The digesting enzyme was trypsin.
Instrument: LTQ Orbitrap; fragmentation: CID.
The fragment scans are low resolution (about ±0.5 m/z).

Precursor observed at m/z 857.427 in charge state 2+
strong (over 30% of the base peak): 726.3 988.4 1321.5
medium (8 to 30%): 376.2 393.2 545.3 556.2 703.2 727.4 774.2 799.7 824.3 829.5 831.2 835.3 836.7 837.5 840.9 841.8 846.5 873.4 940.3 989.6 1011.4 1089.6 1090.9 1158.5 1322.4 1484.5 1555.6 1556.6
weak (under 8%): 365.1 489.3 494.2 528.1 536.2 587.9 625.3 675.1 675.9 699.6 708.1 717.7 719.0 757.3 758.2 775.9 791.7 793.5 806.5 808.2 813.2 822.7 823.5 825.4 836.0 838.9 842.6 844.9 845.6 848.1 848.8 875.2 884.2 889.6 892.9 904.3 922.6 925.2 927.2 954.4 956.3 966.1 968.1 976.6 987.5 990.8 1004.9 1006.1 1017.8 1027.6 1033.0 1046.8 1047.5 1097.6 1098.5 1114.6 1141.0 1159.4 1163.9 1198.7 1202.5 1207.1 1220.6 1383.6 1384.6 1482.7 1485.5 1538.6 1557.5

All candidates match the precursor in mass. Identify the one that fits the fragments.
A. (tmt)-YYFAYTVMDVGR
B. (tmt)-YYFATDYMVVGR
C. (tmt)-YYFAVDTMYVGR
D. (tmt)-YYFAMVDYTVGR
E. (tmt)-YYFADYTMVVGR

(tmt)-YYFAVDTMYVGR, listed as C. Tally of matched b and y ions: 11 for A, 12 for B, 18 for C, 11 for D and 12 for E.

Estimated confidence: near certain, 99%
Marked peaks: 365.1 a1; 393.2 b1; 494.2 y4; 528.1 a2; 556.2 b2; 625.3 y5; 703.2 b3; 726.3 y6; 727.4 y6 isotope; 774.2 b4; 824.3 y7-NH3; 873.4 b5; 940.3 y8; 988.4 b6; 989.6 b6 isotope; 1011.4 y9; 1089.6 b7; 1158.5 y10; 1159.4 y10 isotope; 1202.5 b8-H2O; 1220.6 b8; 1321.5 y11; 1322.4 y11 isotope; 1383.6 b9; 1384.6 b9 isotope; 1482.7 b10